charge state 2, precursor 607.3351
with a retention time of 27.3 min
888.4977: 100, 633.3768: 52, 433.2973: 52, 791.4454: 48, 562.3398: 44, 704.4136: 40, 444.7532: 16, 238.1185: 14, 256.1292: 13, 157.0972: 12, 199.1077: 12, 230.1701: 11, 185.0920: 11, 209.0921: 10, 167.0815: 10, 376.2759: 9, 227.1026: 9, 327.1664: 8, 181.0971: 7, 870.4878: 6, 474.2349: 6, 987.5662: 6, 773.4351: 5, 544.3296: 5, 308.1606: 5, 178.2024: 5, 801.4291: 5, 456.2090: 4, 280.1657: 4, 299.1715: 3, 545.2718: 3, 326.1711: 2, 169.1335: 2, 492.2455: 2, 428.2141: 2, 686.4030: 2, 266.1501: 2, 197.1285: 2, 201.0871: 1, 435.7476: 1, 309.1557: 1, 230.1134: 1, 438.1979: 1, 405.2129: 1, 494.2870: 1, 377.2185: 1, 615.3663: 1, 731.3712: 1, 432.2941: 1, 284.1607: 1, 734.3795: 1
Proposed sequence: EPVPSAAEGK[TMT6plex] (very strong)
Modified residues: a TMT 6/10/11-plex tag on K10 | Calculated monoisotopic mass: 1212.6553 Da | Backbone bonds with an ion: 8 of 9 | Precursor neutral mass: 1212.656 Da
Fragment assignments: 157.0972 (PS-CO internal) | 167.0815 (PS-H2O internal) | 169.1335 (PV-CO internal) | 185.0920 (PS internal) | 197.1285 (PV internal) | 199.1077 (a(2)) | 201.0871 (AE internal) | 209.0921 (b(2)-H2O) | 227.1026 (b(2)) | 230.1134 (SAA internal) | 230.1701 (whole tag) | 238.1185 (PSA-H2O internal) | 256.1292 (PSA internal) | 266.1501 (VPS-H2O internal) | 284.1607 (VPS internal) | 308.1606 (b(3)-H2O) | 326.1711 (b(3)) | 327.1664 (PSAA internal) | 376.2759 (y(1)) | 405.2129 (b(4)-H2O) | 433.2973 (y(2)) | 435.7476 (y(7)-H2O^2+) | 444.7532 (y(7)^2+) | 456.2090 (PSAAE internal) | 492.2455 (b(5)-H2O) | 494.2870 (y(8)^2+) | 544.3296 (y(3)-H2O) | 562.3398 (y(3)) | 615.3663 (y(4)-H2O) | 633.3768 (y(4)) | 686.4030 (y(5)-H2O) | 704.4136 (y(5)) | 773.4351 (y(6)-H2O) | 791.4454 (y(6)) | 870.4878 (y(7)-H2O) | 888.4977 (y(7)) | 987.5662 (y(8))

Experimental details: The origin of the sample is Mus musculus. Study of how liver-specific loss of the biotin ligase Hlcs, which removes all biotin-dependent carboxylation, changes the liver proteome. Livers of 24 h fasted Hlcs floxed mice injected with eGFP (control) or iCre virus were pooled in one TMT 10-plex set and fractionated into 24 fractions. The proteins were cleaved with trypsin. Spectra were recorded on Orbitrap Fusion Lumos using HCD fragmentation.